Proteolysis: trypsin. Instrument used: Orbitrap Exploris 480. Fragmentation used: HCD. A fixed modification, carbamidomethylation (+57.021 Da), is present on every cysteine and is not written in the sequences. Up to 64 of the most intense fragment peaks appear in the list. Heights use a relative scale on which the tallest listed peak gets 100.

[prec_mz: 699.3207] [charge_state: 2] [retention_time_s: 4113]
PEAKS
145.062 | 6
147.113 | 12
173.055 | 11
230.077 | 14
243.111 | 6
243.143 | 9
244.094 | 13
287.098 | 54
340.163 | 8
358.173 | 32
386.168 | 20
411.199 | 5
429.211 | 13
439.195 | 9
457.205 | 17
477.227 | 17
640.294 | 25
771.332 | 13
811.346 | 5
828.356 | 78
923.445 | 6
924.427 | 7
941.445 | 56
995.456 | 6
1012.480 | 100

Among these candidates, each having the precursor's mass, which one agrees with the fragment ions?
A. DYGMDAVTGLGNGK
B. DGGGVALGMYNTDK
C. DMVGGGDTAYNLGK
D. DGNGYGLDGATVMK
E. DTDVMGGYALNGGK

It's B: DGGGVALGMYNTDK.

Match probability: 99%
Labelled peaks: {"a2+": 145.06, "y1+": 147.11, "b2+": 173.06, "b3+": 230.08, "b4+": 287.10, "a5+": 358.17, "b5+": 386.17, "a6+": 429.21, "b6-H2O+": 439.20, "b6+": 457.21, "y4+": 477.23, "y5+": 640.29, "y6+": 771.33, "y7+": 828.36, "y8+": 941.45, "y9-NH3+": 995.46, "y9+": 1012.48}